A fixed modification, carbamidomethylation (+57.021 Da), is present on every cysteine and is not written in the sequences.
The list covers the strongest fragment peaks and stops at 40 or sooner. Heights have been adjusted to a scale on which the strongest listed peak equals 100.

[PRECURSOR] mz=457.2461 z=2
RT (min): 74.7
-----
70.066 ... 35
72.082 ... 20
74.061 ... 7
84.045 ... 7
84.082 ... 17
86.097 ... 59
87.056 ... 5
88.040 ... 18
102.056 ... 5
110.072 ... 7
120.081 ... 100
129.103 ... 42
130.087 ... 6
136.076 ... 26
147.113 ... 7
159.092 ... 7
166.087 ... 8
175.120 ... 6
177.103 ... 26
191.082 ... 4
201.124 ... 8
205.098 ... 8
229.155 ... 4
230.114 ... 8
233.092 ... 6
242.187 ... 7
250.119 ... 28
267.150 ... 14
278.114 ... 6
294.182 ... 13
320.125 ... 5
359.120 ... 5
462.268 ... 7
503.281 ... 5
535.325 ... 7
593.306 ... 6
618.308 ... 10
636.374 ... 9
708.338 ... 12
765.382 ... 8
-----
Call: NYTGALKF
Probability: 0.50
Observed mass: 912.478 Da
Peak annotations: Imm-T at 74.061 | Imm-K-NH3 at 84.082 | Imm-L/I at 86.097 | a1 at 87.056 | Imm-F at 120.081 | Imm-Y at 136.076 | y1 at 166.087 | internal-TGA at 230.114 | internal-LK at 242.187 | a2 at 250.119 | b2 at 278.114 | y2 at 294.182 | y5 at 535.325 | y6 at 636.374

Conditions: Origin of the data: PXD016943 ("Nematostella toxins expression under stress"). The material is from Nematostella vectensis. Conditions of this sample: material: whole polyps (3 females pooled); strain: North Carolina population; treatment: control (20 °C, normal conditions). The peptides result from digestion with trypsin. Acquisition details: instrument Q Exactive, fragmentation HCD.